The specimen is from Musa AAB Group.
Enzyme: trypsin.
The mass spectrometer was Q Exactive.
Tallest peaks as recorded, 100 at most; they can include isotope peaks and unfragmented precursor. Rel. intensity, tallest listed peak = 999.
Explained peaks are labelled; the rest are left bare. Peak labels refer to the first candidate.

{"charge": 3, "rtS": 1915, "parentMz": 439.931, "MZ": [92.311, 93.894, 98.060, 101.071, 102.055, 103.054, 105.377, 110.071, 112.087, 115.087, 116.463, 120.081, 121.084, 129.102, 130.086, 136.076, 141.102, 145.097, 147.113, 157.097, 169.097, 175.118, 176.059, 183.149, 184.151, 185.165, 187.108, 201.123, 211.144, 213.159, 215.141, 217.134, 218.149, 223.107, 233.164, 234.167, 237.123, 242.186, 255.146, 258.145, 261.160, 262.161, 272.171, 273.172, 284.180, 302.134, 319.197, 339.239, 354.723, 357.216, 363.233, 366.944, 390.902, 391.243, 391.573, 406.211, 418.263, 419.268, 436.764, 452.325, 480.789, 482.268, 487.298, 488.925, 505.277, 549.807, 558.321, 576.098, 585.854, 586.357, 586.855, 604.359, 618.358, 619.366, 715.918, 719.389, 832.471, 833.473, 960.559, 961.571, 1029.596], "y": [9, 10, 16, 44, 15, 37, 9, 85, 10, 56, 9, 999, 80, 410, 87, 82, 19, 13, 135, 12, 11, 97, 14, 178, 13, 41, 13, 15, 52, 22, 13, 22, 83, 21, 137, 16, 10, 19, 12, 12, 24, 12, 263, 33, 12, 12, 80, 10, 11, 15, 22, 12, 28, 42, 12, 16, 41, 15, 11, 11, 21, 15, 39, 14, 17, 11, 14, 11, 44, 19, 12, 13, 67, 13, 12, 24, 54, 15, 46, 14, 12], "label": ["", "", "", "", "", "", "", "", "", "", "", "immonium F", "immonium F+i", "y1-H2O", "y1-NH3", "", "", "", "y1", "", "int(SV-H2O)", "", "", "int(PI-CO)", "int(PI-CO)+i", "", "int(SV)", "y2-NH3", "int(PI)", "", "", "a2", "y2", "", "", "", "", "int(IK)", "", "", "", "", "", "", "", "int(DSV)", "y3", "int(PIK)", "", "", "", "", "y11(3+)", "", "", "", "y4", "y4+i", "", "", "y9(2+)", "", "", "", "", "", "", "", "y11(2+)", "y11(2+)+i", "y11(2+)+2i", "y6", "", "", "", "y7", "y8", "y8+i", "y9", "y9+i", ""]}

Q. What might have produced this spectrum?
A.
* FPIKLDSVVTAK | high, 99%